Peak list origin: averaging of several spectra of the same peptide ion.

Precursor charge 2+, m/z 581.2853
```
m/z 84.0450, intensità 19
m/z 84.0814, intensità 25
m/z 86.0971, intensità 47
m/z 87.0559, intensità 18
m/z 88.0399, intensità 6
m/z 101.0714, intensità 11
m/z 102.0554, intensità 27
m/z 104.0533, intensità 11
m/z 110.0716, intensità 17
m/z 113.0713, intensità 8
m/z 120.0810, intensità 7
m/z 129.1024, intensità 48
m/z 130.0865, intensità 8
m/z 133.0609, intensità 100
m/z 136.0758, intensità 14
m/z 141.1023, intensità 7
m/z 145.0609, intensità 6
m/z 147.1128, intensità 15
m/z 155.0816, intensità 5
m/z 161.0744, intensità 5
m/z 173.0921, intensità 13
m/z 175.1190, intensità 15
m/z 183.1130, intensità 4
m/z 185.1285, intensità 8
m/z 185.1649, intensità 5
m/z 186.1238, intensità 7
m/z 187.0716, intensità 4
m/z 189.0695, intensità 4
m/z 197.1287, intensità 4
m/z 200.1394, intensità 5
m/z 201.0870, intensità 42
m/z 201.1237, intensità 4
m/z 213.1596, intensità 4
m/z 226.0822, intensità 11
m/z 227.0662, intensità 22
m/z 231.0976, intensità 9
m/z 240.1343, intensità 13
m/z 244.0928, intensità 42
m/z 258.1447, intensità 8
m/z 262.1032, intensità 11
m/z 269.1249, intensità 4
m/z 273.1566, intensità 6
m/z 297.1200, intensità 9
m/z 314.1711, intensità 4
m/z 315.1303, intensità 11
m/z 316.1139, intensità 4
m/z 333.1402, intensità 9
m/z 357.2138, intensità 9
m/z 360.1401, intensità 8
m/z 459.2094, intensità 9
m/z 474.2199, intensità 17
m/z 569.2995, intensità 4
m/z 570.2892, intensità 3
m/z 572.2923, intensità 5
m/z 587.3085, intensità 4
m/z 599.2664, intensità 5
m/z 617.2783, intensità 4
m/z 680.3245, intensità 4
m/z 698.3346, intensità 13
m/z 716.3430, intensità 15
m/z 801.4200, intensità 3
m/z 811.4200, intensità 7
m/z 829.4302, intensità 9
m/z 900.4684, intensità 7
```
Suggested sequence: EKTEEVIAEN, secure
PTMs: none | Calculated mass: 1160.5561 Da | Matched intensity: 61% | Bond coverage: 6 of 9 | Protein match: 6-phosphogluconate dehydrogenase, decarboxylating (gnd, P00350) | Position in protein: 37-46 | Species: Escherichia coli | Residues whose order the peaks leave open: E1-K2, T3-E5
Peak identities:
```
m/z 84.0450, intensità 19 (immonium E-H2O)
m/z 84.0814, intensità 25 (immonium K-NH3)
m/z 86.0971, intensità 47 (immonium L/I)
m/z 87.0559, intensità 18 (immonium N)
m/z 88.0399, intensità 6 (none)
m/z 101.0714, intensità 11 (none)
m/z 102.0554, intensità 27 (a(1))
m/z 104.0533, intensità 11 (none)
m/z 110.0716, intensità 17 (none)
m/z 113.0713, intensità 8 (none)
m/z 120.0810, intensità 7 (none)
m/z 129.1024, intensità 48 (none)
m/z 130.0865, intensità 8 (none)
m/z 133.0609, intensità 100 (y(1))
m/z 136.0758, intensità 14 (none)
m/z 141.1023, intensità 7 (none)
m/z 145.0609, intensità 6 (none)
m/z 147.1128, intensità 15 (none)
m/z 155.0816, intensità 5 (none)
m/z 161.0744, intensità 5 (none)
m/z 173.0921, intensità 13 (internal AE-CO)
m/z 175.1190, intensità 15 (none)
m/z 183.1130, intensità 4 (none)
m/z 185.1285, intensità 8 (internal IA)
m/z 185.1649, intensità 5 (internal VI-CO)
m/z 186.1238, intensità 7 (none)
m/z 187.0716, intensità 4 (none)
m/z 189.0695, intensità 4 (none)
m/z 197.1287, intensità 4 (none)
m/z 200.1394, intensità 5 (none)
m/z 201.0870, intensità 42 (internal AE)
m/z 201.1237, intensità 4 (none)
m/z 213.1596, intensità 4 (internal VI)
m/z 226.0822, intensità 11 (none)
m/z 227.0662, intensità 22 (none)
m/z 231.0976, intensità 9 (internal TE)
m/z 240.1343, intensità 13 (b(2)-H2O)
m/z 244.0928, intensità 42 (y(2)-H2O)
m/z 258.1447, intensità 8 (b(2))
m/z 262.1032, intensità 11 (y(2))
m/z 269.1249, intensità 4 (none)
m/z 273.1566, intensità 6 (none)
m/z 297.1200, intensità 9 (none)
m/z 314.1711, intensità 4 (internal IAE)
m/z 315.1303, intensità 11 (y(3)-H2O)
m/z 316.1139, intensità 4 (y(3)-NH3)
m/z 333.1402, intensità 9 (y(3))
m/z 357.2138, intensità 9 (none)
m/z 360.1401, intensità 8 (internal TEE)
m/z 459.2094, intensità 9 (internal TEEV)
m/z 474.2199, intensità 17 (none)
m/z 569.2995, intensità 4 (none)
m/z 570.2892, intensità 3 (none)
m/z 572.2923, intensità 5 (none)
m/z 587.3085, intensità 4 (none)
m/z 599.2664, intensità 5 (b(5)-H2O)
m/z 617.2783, intensità 4 (b(5))
m/z 680.3245, intensità 4 (none)
m/z 698.3346, intensità 13 (b(6)-H2O)
m/z 716.3430, intensità 15 (b(6))
m/z 801.4200, intensità 3 (none)
m/z 811.4200, intensità 7 (b(7)-H2O)
m/z 829.4302, intensità 9 (b(7))
m/z 900.4684, intensità 7 (b(8))
```

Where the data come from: This sample is of Escherichia coli origin. Fragmentation technique: HCD.